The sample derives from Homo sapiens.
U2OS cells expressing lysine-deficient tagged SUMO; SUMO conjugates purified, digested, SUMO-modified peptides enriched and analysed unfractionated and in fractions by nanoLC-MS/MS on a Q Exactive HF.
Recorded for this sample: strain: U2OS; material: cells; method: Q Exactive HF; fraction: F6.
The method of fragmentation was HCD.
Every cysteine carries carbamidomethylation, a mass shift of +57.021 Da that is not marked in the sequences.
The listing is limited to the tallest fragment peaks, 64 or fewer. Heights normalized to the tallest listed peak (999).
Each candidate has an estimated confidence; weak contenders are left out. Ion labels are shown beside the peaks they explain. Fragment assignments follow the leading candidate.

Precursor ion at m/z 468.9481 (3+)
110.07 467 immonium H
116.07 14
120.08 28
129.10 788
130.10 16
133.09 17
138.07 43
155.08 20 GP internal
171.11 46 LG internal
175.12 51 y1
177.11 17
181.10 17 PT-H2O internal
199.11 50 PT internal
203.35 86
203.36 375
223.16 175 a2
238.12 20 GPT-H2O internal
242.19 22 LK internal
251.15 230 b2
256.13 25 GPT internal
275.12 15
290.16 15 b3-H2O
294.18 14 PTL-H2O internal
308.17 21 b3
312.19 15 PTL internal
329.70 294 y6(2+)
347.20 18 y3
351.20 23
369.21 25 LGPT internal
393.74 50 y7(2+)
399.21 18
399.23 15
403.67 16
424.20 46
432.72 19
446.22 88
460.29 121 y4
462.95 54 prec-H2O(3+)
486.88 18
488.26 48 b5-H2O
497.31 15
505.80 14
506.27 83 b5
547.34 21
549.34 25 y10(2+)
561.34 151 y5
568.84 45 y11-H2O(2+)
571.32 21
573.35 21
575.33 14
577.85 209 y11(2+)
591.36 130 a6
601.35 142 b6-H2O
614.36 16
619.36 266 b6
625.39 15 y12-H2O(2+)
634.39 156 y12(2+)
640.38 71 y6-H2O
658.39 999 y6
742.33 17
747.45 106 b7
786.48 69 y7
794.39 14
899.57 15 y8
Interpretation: HLGPTLKPTLATR, 0.90
Modified residues: none; Theoretical neutral mass: 1403.8249 Da; Mass error: -1.7 ppm; Intensity explained: 70%; Organism: Homo sapiens; Precursor neutral mass: 1403.822 Da; Residues the ladder does not order: P4-T5, A11-T12